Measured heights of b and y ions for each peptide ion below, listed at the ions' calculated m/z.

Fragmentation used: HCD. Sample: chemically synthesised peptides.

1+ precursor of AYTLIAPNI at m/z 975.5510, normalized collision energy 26
235.108; 2 "b2"
246.145; 7 "y2"
336.155; 17 "b3"
343.198; 100 "y3"
414.235; 60 "y4"
449.239; 36 "b4"
527.319; 4 "y5"
562.324; 33 "b5"
633.361; 36 "b6"
640.403; 2 "y6"
730.413; 1 "b7"
741.451; 1 "y7"

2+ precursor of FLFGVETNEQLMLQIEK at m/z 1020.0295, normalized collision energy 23
147.113; 10 "y1"
261.160; 26 "b2"
276.155; 24 "y2"
389.239; 41 "y3"
408.228; 12 "b3"
465.250; 14 "b4"
517.298; 48 "y4"
564.318; 46 "b5"
630.382; 37 "y5"
693.361; 30 "b6"
761.423; 31 "y6"
787.908; 1 "y13++"
794.408; 9 "b7"
816.419; 9 "y14++"
874.507; 20 "y7"
889.953; 100 "y15++"
908.451; 8 "b8"
946.495; 6 "y16++"
1002.565; 25 "y8"
1037.494; 11 "b9"
1131.608; 15 "y9"
1165.552; 8 "b10"
1245.651; 23 "y10"
1278.636; 14 "b11"
1346.698; 41 "y11"
1409.677; 11 "b12"
1475.741; 55 "y12"
1522.761; 10 "b13"
1574.809; 6 "y13"
1631.831; 10 "y14"
1650.820; 6 "b14"
1763.904; 2 "b15"
1778.899; 2 "y15"

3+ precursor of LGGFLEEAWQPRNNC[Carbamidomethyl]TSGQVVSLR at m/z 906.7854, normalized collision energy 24
171.113; 2 "b2"
175.119; 2 "y1"
228.134; 7 "b3"
288.203; 1 "y2"
375.203; 20 "b4"
474.303; 2 "y4"
488.287; 8 "b5"
573.372; 1 "y5"
617.329; 8 "b6"
745.878; 3 "y13++"
746.372; 6 "b7"
749.875; 1 "b13++"
758.452; 2 "y7"
794.405; 100 "y14++"
817.409; 9 "b8"
845.484; 4 "y8"
858.434; 40 "y15++"
886.912; 1 "b15++"
937.436; 1 "b16++"
946.532; 4 "y9"
951.474; 48 "y16++"
986.992; 37 "y17++"
1003.488; 8 "b9"
1051.513; 47 "y18++"
1073.492; 1 "b19++"
1106.562; 2 "y10"
1116.035; 60 "y19++"
1131.547; 11 "b10"
1172.561; 34 "b21++"
1172.577; 34 "y20++"
1246.111; 2 "y21++"
1274.622; 3 "y22++"
1303.132; 4 "y23++"
1334.648; 1 "y12"

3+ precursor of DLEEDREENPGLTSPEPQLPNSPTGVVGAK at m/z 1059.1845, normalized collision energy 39
147.113; 21 "y1"
218.150; 12 "y2"
229.118; 21 "b2"
275.171; 50 "y3"
358.161; 10 "b3"
364.719; 2 "y8++"
374.240; 62 "y4"
473.308; 9 "y5"
487.203; 4 "b4"
513.783; 8 "y11++"
530.330; 23 "y6"
565.733; 3 "b9++"
570.325; 3 "y12++"
602.230; 1 "b5"
614.260; 2 "b10++"
631.377; 7 "y7"
642.771; 8 "b11++"
682.880; 5 "y14++"
699.313; 1 "b12++"
728.430; 58 "y8"
758.332; 10 "b6"
815.462; 26 "y9"
887.374; 6 "b7"
929.505; 11 "y10"
1016.417; 30 "b8"
1026.558; 100 "y11"
1130.460; 64 "b9"
1139.642; 16 "y12"
1227.512; 2 "b10"
1284.534; 21 "b11"
1364.753; 13 "y14"
1397.618; 8 "b12"
1498.666; 5 "b13"
1585.698; 5 "b14"
1590.849; 4 "y16"
1811.793; 4 "b16"

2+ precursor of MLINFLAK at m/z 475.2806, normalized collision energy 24
147.113; 9 "y1"
218.150; 5 "y2"
245.132; 47 "b2"
331.234; 4 "y3"
358.216; 3 "b3"
409.760; 5 "y7++"
478.302; 6 "y4"
592.345; 21 "y5"
705.429; 100 "y6"
818.513; 44 "y7"